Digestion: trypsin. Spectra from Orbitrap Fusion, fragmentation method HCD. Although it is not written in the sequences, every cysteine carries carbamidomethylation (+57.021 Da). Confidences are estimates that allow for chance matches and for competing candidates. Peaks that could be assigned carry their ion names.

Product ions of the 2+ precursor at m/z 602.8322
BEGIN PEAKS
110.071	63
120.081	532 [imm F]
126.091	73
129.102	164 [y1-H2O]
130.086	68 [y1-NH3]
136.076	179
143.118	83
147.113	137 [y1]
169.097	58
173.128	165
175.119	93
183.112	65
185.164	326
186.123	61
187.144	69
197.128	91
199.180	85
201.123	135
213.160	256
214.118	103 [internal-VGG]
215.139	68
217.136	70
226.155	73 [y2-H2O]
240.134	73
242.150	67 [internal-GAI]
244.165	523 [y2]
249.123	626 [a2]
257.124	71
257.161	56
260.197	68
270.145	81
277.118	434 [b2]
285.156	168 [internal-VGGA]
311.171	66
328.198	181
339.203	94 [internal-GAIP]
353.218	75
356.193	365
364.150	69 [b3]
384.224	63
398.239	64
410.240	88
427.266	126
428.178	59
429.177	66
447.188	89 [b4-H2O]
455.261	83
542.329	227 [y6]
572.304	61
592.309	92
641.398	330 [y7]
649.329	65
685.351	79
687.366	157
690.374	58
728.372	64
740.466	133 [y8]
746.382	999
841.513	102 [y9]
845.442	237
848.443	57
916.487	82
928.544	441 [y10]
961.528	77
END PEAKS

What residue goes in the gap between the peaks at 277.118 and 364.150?
A residue mass of 87.032, that of serine (S), matches the observed gap of 87.032.

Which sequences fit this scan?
{"FESTVVGGAIPK": "very strong"}

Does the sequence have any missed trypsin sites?
It has none.

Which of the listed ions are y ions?
y1, y2, y6, y7, y8, y9 and y10.